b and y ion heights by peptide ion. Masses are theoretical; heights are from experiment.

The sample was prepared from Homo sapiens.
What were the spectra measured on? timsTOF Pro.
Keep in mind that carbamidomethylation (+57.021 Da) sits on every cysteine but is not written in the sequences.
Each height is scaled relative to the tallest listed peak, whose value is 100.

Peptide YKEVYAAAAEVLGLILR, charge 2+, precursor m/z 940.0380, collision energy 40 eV
mz=292.166, height=77, label=b2
mz=401.287, height=62, label=y3
mz=421.208, height=35, label=b3
mz=514.371, height=86, label=y4
mz=520.277, height=80, label=b4
mz=571.393, height=32, label=y5
mz=684.477, height=32, label=y6
mz=754.377, height=53, label=b6
mz=825.414, height=18, label=b7
mz=912.588, height=76, label=y8
mz=967.488, height=31, label=b9
mz=983.625, height=82, label=y9
mz=1054.662, height=47, label=y10
mz=1096.531, height=28, label=b10
mz=1125.699, height=54, label=y11
mz=1195.599, height=62, label=b11
mz=1196.736, height=69, label=y12
mz=1308.683, height=45, label=b12
mz=1359.799, height=100, label=y13
mz=1458.868, height=61, label=y14
mz=1478.789, height=36, label=b14
mz=1587.911, height=12, label=y15

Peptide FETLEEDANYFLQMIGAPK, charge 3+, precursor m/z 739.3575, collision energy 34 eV
mz=378.166, height=61, label=b3
mz=429.249, height=49, label=y8++
mz=502.784, height=43, label=y9++
mz=584.315, height=26, label=y10++
mz=641.337, height=12, label=y11++
mz=734.369, height=84, label=y13++
mz=744.407, height=40, label=y7
mz=857.491, height=64, label=y8
mz=863.411, height=100, label=y15++
mz=864.362, height=44, label=b7
mz=935.399, height=32, label=b8
mz=970.477, height=17, label=y17++
mz=1004.560, height=23, label=y9
mz=1049.442, height=45, label=b9
mz=1212.505, height=29, label=b10
mz=1352.703, height=79, label=y12
mz=1359.574, height=26, label=b11
mz=1472.658, height=25, label=b12

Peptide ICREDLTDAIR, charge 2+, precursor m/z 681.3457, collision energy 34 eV
mz=359.240, height=100, label=y3
mz=430.223, height=49, label=b3
mz=474.267, height=78, label=y4
mz=674.293, height=14, label=b5
mz=688.399, height=67, label=y6
mz=1003.451, height=79, label=b8
mz=1187.573, height=14, label=b10

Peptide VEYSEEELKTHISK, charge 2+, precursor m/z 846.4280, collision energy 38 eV
mz=347.229, height=50, label=y3
mz=392.182, height=52, label=b3
mz=479.214, height=70, label=b4
mz=484.288, height=78, label=y4
mz=585.336, height=47, label=y5
mz=608.256, height=39, label=b5
mz=713.430, height=38, label=y6
mz=737.299, height=43, label=b6
mz=826.515, height=10, label=y7
mz=866.341, height=44, label=b7
mz=955.557, height=68, label=y8
mz=979.425, height=10, label=b8
mz=1084.600, height=100, label=y9
mz=1107.520, height=40, label=b9
mz=1208.568, height=27, label=b10
mz=1213.642, height=39, label=y10
mz=1300.674, height=44, label=y11
mz=1345.627, height=41, label=b11
mz=1458.711, height=32, label=b12
mz=1463.738, height=36, label=y12

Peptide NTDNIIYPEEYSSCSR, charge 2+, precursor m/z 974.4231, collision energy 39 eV
mz=331.125, height=44, label=b3
mz=422.182, height=26, label=y3
mz=445.168, height=72, label=b4
mz=509.214, height=39, label=y4
mz=558.252, height=79, label=b5
mz=596.246, height=26, label=y5
mz=671.336, height=100, label=b6
mz=759.309, height=33, label=y6
mz=834.399, height=33, label=b7
mz=888.352, height=18, label=y7
mz=1017.394, height=25, label=y8
mz=1114.447, height=60, label=y9
mz=1189.537, height=33, label=b10
mz=1277.510, height=65, label=y10
mz=1390.594, height=38, label=y11
mz=1503.678, height=7, label=y12
mz=1617.721, height=8, label=y13